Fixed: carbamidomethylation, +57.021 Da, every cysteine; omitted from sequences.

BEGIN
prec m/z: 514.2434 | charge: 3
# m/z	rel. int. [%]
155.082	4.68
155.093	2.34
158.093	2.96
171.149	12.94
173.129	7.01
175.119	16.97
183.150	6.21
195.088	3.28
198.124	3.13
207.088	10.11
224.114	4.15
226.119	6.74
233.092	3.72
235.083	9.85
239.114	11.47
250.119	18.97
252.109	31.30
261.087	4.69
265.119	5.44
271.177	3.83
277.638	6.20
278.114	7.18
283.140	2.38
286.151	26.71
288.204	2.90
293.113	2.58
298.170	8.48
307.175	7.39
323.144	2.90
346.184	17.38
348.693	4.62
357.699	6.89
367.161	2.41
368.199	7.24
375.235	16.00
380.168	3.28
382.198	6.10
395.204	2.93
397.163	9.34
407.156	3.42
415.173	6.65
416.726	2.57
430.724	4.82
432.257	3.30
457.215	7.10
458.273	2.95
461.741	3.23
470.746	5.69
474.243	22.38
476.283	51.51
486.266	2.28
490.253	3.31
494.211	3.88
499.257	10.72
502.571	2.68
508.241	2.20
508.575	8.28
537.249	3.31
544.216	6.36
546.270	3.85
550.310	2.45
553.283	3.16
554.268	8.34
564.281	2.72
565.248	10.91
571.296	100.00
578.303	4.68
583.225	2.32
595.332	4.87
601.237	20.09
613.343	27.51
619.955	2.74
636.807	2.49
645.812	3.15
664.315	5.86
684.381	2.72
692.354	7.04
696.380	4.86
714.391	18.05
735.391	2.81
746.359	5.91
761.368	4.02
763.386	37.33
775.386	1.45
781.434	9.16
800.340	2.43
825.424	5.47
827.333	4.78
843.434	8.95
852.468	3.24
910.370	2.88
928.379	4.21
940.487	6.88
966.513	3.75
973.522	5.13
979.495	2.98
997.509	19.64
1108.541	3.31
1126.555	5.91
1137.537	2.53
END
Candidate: HNYEGPETHTSLR
Probability correct: 99%
Close rivals: nothing close
Mods: none
Elemental formula: C65H97N21O23
Monoisotopic mass: 1539.7066 Da
Explained intensity: 49%
Cleavages seen: 11 of 12
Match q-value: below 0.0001
Order not shown by the fragments: H1-N2
Fragment ions: 175.12 y1; 288.20 y2; 375.24 y3; 476.28 y4; 613.34 y5; 307.18 y5^2; 714.39 y6; 357.70 y6^2; 843.43 y7; 940.49 y8; 470.75 y8^2; 997.51 y9; 499.26 y9^2; 1126.56 y10; 252.11 b2; 415.17 b3; 544.22 b4; 601.24 b5; 827.33 b7; 928.38 b8; 158.09 y1-NH3; 271.18 y2-NH3; 458.27 y4-H2O; 595.33 y5-H2O; 298.17 y5-H2O^2; 696.38 y6-H2O; 348.69 y6-H2O^2; 825.42 y7-H2O; 461.74 y8-H2O^2; 979.50 y9-H2O; 490.25 y9-H2O^2; 1108.54 y10-H2O; 235.08 b2-NH3; 397.16 b3-H2O; 583.23 b5-H2O; 910.37 b8-H2O; 224.11 a2; 508.24 precursor-H2O^3; 155.08 internal GP; 239.11 internal TH; 250.12 internal NY-CO; 265.12 internal YE-CO; 278.11 internal NY; 293.11 internal YE; 407.16 internal NYE

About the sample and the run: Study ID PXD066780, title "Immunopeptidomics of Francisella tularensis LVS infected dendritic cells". No enzymatic digestion preceded the measurement of these peptides. Source instrument: Q Exactive.